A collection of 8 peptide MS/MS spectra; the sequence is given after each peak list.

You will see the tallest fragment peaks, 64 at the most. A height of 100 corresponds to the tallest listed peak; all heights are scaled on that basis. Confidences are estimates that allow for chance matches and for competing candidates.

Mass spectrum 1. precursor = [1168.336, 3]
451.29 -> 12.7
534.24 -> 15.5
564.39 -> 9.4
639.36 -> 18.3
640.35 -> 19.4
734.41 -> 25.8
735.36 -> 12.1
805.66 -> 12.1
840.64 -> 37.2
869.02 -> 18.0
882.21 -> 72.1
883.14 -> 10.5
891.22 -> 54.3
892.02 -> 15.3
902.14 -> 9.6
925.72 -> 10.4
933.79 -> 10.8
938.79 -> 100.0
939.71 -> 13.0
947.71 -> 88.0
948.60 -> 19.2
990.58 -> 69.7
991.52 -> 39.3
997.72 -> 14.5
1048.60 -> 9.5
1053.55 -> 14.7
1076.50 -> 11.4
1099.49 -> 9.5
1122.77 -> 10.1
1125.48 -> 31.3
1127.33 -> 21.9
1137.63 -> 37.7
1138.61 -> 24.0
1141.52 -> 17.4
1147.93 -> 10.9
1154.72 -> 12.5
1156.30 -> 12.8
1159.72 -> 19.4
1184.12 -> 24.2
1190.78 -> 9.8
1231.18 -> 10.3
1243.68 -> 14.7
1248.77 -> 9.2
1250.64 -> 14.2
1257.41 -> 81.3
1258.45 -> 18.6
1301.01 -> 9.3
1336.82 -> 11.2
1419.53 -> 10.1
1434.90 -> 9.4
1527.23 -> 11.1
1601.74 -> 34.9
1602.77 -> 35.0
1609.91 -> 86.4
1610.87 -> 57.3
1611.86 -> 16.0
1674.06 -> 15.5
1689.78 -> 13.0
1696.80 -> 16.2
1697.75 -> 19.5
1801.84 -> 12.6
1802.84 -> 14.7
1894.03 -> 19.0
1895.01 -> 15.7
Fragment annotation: {"451.29": "y1 +K(tmtpro)", "564.39": "y2 +L", "990.58": "y6", "1137.63": "y7 +F", "1250.64": "y8 +L", "1609.91": "y11 +PDF", "805.66": "y11²⁺", "1076.50": "b4", "1336.82": "b6 +IF", "840.64": "b9²⁺ +SQQ", "891.22": "b10²⁺ +T", "1894.03": "b11 +L", "947.71": "b11²⁺", "1053.55": "b13²⁺ +PD", "1127.33": "b14²⁺ +F", "1184.12": "b15²⁺ +L", "1257.41": "b16²⁺ +F", "1434.90": "b19²⁺ +PEE", "938.79": "b11-H2O²⁺", "1048.60": "a4", "991.52": "y6 13C", "1138.61": "y7 13C", "1610.87": "y11 13C", "1895.01": "b11 13C"}
Proposed peptides:
#1 (tmtpro)-EK(tmtpro)PIIFSQQTLPDFLFPEEALK(tmtpro) - very high
Modifications: a TMTpro tag on the N-terminus, a TMTpro tag on K2 and a TMTpro tag on K22; Intensity explained: 56%; Backbone bonds with an ion: 12 of 21; Precursor neutral mass: 3501.986 Da; Residues whose order the peaks leave open: E1-I4, I5-F6, S7-Q9, P12-D13, P17-E19

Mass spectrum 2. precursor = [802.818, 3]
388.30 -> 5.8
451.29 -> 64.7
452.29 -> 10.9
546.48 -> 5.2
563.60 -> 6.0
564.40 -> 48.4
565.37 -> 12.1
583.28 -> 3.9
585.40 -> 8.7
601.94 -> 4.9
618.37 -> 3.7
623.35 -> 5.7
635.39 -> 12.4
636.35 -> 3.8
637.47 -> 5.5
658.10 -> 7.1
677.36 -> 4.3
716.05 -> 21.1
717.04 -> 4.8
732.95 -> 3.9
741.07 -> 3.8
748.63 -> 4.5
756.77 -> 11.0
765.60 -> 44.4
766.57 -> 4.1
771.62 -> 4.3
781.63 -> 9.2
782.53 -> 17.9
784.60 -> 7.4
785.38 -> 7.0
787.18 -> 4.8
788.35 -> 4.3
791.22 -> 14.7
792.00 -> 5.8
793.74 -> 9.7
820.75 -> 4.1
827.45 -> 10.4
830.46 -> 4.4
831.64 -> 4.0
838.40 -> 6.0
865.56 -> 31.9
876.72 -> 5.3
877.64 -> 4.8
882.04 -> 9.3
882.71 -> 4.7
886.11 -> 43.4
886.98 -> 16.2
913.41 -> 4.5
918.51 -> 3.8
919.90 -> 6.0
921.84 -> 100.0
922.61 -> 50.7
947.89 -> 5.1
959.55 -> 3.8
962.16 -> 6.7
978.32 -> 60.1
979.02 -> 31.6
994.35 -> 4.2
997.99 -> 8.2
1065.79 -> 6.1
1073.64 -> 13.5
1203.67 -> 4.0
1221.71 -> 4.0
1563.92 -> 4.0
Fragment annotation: {"451.29": "y1 +K(tmtpro)", "564.40": "y2 +L", "677.36": "y3 +I", "716.05": "b11²⁺", "765.60": "b12²⁺ +V", "865.56": "b14²⁺ +AE", "921.84": "b15²⁺ +I", "978.32": "b16²⁺ +L", "959.55": "y6-NH3", "1073.64": "b8-NH3", "756.77": "b12-H2O²⁺", "452.29": "y1 13C", "565.37": "y2 13C"}
Proposed peptides:
#1 (tmtpro)-QLVSGAETLNLVAEILK(tmtpro) - high
Modifications: a TMTpro tag on the N-terminus and a TMTpro tag on K17; Intensity explained: 50%; Backbone bonds with an ion: 5 of 16; Precursor neutral mass: 2405.432 Da; Residues whose order the peaks leave open: Q1-L11, A13-E14

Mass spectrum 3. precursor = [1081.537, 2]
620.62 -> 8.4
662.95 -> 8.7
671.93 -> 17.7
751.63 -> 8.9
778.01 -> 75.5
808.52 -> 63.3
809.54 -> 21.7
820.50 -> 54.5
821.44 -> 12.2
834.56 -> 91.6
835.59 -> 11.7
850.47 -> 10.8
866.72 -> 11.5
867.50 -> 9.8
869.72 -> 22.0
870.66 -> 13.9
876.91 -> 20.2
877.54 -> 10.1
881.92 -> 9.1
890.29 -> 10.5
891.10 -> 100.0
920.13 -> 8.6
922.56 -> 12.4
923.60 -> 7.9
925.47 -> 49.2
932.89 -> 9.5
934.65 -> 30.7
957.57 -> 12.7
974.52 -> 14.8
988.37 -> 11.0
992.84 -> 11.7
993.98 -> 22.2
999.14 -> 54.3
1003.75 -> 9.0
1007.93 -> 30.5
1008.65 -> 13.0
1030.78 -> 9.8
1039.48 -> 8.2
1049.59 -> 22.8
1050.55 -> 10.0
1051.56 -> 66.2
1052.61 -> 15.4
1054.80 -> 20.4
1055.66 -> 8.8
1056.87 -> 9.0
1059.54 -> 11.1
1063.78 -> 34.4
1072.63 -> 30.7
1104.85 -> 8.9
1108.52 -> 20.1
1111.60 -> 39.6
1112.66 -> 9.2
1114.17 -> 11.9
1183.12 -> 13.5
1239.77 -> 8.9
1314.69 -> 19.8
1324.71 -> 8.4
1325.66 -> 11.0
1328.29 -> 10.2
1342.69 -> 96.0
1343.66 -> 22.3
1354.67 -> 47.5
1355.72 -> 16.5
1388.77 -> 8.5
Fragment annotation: {"820.50": "y7", "957.57": "y8 +H", "1111.60": "y10 +GP", "1354.67": "y12 +NE", "808.52": "b5", "922.56": "b6 +N", "1051.56": "b7 +E", "1108.52": "b8 +G", "1342.69": "b10 +PH", "778.01": "b12²⁺ +PD", "834.56": "b13²⁺ +L", "891.10": "b14²⁺ +L", "934.65": "b15²⁺ +S", "1324.71": "b10-H2O", "1325.66": "b10-NH3", "1072.63": "prec-H2O²⁺", "809.54": "b5 13C", "821.44": "y7 13C", "923.60": "b6 13C", "1052.61": "b7 13C", "1112.66": "y10 13C", "1343.66": "b10 13C", "1355.72": "y12 13C"}
Proposed peptides:
#1 (tmtpro)-TSSLDNEGPHPDLLSFE - very high
Modifications: a TMTpro tag on the N-terminus; Intensity explained: 58%; Backbone bonds with an ion: 10 of 16; Precursor neutral mass: 2161.059 Da; Residues whose order the peaks leave open: T1-D5, P11-D12, F16-E17

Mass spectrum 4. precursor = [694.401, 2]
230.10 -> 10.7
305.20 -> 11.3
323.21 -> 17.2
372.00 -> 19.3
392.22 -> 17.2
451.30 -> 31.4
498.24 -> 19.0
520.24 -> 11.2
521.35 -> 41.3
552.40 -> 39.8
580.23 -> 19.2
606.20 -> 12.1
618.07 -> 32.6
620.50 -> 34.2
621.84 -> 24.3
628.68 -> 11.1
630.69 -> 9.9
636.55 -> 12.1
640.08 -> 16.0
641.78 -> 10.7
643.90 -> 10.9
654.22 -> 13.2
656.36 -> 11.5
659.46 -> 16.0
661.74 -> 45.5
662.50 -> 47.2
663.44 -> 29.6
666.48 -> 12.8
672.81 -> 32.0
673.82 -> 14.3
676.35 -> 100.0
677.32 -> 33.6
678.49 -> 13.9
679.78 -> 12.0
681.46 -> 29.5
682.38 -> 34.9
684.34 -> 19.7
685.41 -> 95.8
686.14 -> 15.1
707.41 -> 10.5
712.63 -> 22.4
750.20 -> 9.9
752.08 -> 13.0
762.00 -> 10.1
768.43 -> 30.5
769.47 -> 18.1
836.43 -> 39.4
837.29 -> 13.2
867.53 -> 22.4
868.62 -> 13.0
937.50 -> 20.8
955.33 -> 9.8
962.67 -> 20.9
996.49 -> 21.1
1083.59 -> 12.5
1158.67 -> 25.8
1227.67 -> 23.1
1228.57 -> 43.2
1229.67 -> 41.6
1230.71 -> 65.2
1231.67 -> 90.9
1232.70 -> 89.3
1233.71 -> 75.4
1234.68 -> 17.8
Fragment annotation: {"451.30": "y1 +K(tmtpro)", "552.40": "y2 +T", "681.46": "y3 +E", "768.43": "y4 +S", "867.53": "y5 +V", "996.49": "y6 +E", "392.22": "b1 +(tmtpro)-S", "521.35": "b2 +E", "620.50": "b3 +V", "707.41": "b4 +S", "836.43": "b5 +E", "937.50": "b6 +T", "685.41": "prec-H2O²⁺", "769.47": "y4 13C", "837.29": "b5 13C", "868.62": "y5 13C"}
Proposed peptides:
#1 (tmtpro)-SEVSETK(tmtpro) - very high
Modifications: a TMTpro tag on the N-terminus and a TMTpro tag on K7; Intensity explained: 27%; Backbone bonds with an ion: 6 of 6; Precursor neutral mass: 1386.787 Da; Residues whose order the peaks leave open: none

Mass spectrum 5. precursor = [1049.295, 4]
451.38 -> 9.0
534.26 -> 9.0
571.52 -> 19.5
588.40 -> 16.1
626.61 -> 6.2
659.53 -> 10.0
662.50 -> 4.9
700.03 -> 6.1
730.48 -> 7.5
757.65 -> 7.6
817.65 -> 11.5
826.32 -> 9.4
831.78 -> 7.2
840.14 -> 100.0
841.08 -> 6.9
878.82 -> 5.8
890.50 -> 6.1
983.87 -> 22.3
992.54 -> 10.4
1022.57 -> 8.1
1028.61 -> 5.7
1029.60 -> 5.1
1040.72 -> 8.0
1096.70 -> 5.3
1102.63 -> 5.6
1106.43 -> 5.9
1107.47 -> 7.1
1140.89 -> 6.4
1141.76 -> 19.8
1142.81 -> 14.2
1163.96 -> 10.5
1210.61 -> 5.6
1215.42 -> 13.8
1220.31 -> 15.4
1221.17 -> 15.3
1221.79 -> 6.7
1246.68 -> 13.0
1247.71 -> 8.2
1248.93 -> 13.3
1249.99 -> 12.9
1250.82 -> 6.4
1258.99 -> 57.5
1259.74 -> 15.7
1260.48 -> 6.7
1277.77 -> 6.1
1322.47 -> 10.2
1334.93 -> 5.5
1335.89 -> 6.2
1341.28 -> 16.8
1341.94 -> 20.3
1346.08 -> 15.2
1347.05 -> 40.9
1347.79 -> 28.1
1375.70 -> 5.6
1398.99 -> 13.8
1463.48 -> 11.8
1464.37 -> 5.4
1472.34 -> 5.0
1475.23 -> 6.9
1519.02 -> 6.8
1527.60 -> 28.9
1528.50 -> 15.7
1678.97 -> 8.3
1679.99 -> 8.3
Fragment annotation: {"451.38": "y1 +K(tmtpro)", "588.40": "y2 +H", "659.53": "y3 +A", "730.48": "y4 +A", "817.65": "y5 +S", "1141.76": "y8 +PLN", "700.03": "y10²⁺ +EQ", "757.65": "y11²⁺ +D", "878.82": "y13²⁺ +LE", "1258.99": "y19²⁺", "1475.23": "y20²⁺ +K(tmtpro)", "1102.63": "y23³⁺ +C(cam)PV", "1259.74": "y27³⁺", "534.26": "b2 +(tmtpro)-ND", "662.50": "b3 +Q", "890.50": "b5 +NN", "1246.68": "b8 +C(cam)PV", "1678.97": "b9 +K(tmtpro)", "840.14": "b9²⁺", "1163.96": "b14²⁺", "1220.31": "b15²⁺ +I", "1341.28": "b17²⁺ +LE", "1463.48": "b19²⁺ +DE", "1527.60": "b20²⁺ +Q", "1248.93": "b27³⁺", "1022.57": "a6", "571.52": "y8²⁺ or y2-NH3", "983.87": "y20³⁺ or y15-NH3²⁺", "1398.99": "y10 or b18²⁺", "1142.81": "y8 13C", "1247.71": "b8 13C", "1679.99": "b9 13C"}
Proposed peptides:
#1 (tmtpro)-NDQNNC(cam)PVK(tmtpro)PC(cam)YLNILEDEQPLNSAAHK(tmtpro) - very high
Modifications: a TMTpro tag on the N-terminus, carbamidomethylation on C6, a TMTpro tag on K9, carbamidomethylation on C11 and a TMTpro tag on K28; Intensity explained: 61%; Backbone bonds with an ion: 17 of 27; Precursor neutral mass: 4193.151 Da; Residues whose order the peaks leave open: C6-V8, P10-N14, L16-E17, P21-N23

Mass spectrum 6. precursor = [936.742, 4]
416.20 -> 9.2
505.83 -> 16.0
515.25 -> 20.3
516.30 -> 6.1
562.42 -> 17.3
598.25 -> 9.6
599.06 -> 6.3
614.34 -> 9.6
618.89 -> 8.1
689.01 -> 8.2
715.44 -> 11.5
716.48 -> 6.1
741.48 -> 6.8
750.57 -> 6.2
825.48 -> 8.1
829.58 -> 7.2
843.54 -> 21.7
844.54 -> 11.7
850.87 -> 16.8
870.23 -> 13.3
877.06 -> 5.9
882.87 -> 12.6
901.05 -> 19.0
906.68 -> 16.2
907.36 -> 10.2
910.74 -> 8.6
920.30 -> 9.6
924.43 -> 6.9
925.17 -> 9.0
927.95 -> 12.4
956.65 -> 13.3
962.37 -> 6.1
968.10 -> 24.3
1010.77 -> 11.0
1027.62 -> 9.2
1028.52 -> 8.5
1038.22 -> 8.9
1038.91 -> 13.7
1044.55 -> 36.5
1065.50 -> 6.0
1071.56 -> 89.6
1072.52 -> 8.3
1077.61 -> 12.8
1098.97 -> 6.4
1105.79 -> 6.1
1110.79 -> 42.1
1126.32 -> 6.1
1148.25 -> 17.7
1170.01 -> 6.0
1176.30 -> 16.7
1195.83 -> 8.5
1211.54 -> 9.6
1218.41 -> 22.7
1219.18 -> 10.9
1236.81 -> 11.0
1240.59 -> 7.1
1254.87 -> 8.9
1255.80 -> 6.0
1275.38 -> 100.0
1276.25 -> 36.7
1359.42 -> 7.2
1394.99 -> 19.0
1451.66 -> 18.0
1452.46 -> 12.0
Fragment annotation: {"416.20": "y3 +LQR", "515.25": "y4 +V", "614.34": "y5 +V", "715.44": "y6 +T", "843.54": "y7 +Q", "956.65": "y8 +I", "1027.62": "y9 +A", "1195.83": "y11 +PA", "882.87": "y16²⁺", "1211.54": "y22²⁺", "1254.87": "y23²⁺ +S", "1236.81": "b8", "741.48": "b11²⁺ +SAS", "1218.41": "b19²⁺", "1275.38": "b20²⁺ +N", "1451.66": "b24²⁺", "825.48": "y7-H2O", "1105.79": "b7-H2O", "1010.77": "b6 or y9-NH3", "516.30": "y4 13C", "716.48": "y6 13C", "844.54": "y7 13C"}
Proposed peptides:
#1 (tmtpro)-YTLEQALLSASQEIEMHADNPAAIQTVVLQR - very high
Modifications: a TMTpro tag on the N-terminus; Intensity explained: 36%; Backbone bonds with an ion: 13 of 30; Precursor neutral mass: 3742.939 Da; Residues whose order the peaks leave open: Y1-L8, A10-S11, Q12-E15, M16-D19, P21-A22, L29-R31

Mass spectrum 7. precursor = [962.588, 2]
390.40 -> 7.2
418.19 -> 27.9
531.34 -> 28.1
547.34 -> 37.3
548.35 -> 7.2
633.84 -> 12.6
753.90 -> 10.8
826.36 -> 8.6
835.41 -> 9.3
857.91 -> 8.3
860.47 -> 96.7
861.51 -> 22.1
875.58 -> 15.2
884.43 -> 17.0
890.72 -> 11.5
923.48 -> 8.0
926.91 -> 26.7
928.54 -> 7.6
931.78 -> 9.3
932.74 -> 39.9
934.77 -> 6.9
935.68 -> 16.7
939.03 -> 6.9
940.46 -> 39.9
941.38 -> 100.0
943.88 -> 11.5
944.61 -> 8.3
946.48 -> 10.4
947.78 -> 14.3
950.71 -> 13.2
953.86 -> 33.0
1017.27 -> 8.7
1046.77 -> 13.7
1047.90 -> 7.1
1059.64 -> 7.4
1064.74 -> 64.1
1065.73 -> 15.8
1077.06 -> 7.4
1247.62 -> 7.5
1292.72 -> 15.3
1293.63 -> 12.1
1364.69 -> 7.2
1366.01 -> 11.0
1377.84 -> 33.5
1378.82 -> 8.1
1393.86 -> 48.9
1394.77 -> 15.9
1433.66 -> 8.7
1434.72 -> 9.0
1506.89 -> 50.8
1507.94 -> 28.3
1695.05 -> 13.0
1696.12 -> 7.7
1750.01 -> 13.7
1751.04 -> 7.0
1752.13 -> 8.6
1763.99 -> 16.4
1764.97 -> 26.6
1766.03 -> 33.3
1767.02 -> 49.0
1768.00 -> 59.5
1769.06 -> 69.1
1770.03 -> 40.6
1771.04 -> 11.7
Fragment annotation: {"547.34": "y5", "860.47": "y8 +PSE", "1292.72": "y9 +K(tmtpro)", "1393.86": "y10 +T", "1506.89": "y11 +I", "753.90": "y11²⁺", "418.19": "b1 +(tmtpro)-L", "531.34": "b2 +I", "1064.74": "b4 +TK(tmtpro)", "1377.84": "b7 +PSE", "1750.01": "b11", "875.58": "b11²⁺", "1046.77": "b4-H2O", "390.40": "a1", "953.86": "prec-H2O²⁺", "548.35": "y5 13C", "861.51": "y8 13C", "1047.90": "b4-H2O 13C", "1065.73": "b4 13C", "1293.63": "y9 13C", "1378.82": "b7 13C", "1394.77": "y10 13C", "1507.94": "y11 13C", "1751.04": "b11 13C"}
Proposed peptides:
#1 (tmtpro)-LITK(tmtpro)PSEGTTLR - very high
Modifications: a TMTpro tag on the N-terminus and a TMTpro tag on K4; Intensity explained: 44%; Backbone bonds with an ion: 6 of 11; Precursor neutral mass: 1923.161 Da; Residues whose order the peaks leave open: P5-E7, G8-L11

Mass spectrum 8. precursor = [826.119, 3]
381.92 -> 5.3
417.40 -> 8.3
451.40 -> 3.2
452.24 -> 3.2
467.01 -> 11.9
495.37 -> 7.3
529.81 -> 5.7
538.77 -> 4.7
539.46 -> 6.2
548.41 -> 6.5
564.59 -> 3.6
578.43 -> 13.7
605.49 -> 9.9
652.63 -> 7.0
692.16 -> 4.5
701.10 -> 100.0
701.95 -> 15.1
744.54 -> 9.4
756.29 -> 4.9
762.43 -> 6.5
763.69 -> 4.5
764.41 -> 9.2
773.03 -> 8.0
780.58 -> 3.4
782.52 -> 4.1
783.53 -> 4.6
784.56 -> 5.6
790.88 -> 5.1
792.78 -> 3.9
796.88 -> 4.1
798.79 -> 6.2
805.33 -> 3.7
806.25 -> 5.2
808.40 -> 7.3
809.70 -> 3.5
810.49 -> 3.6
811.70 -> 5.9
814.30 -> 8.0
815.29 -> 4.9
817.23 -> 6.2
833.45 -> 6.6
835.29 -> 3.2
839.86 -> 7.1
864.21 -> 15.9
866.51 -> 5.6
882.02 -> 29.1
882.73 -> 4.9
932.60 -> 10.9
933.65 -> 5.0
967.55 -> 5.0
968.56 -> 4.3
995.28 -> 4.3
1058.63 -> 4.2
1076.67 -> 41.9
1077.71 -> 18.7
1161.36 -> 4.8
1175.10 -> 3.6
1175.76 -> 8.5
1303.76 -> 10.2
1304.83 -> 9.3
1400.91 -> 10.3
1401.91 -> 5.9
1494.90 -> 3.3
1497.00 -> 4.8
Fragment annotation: {"866.51": "y8", "967.55": "y9 +T", "1303.76": "y13", "652.63": "y13²⁺", "1400.91": "y14 +P", "701.10": "y14²⁺", "773.03": "y16²⁺ +GS", "762.43": "b5", "833.45": "b6 +A", "417.40": "b6²⁺", "932.60": "b7 +V", "467.01": "b7²⁺", "1076.67": "b9 +GS", "605.49": "a4", "744.54": "y15²⁺ or b5-H2O", "933.65": "b7 13C", "1077.71": "b9 13C", "1304.83": "y13 13C", "1401.91": "y14 13C"}
Proposed peptides:
#1 (tmtpro)-GSLAEAVGSPPPAATPTPTPPTR - high
Modifications: a TMTpro tag on the N-terminus; Intensity explained: 51%; Backbone bonds with an ion: 7 of 22; Precursor neutral mass: 2475.335 Da; Residues whose order the peaks leave open: G1-E5, G8-S9, P11-A14, P16-R23

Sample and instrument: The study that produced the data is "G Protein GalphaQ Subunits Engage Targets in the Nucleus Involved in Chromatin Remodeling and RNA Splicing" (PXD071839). The sample was prepared from Homo sapiens. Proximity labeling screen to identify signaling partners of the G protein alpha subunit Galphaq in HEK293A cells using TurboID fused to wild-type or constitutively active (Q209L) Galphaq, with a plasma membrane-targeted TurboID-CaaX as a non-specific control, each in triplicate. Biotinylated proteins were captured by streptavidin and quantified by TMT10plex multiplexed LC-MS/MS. Biotin labeling (500 µM, 1 h), streptavidin pulldown, on-bead trypsin digestion, TMT10plex labeling, high-pH reversed-phase fractionation into 8 fractions; nano-LC C18 on Orbitrap Fusion with multinotch SPS-MS3; Proteome Discoverer 2.4. Conditions of this sample: strain: HEK293A; material: cells; extract: streptavidin pulldown of biotinylated proteins; multiplexed conditions: Galphaq(Q209L)-TurboID, Galphaq(wild type)-TurboID, TurboID-CaaX control. Proteolysis was carried out with trypsin. Fragment spectra were generated by CID and measured on Orbitrap Fusion. Fragment m/z values are accurate only to about 0.5.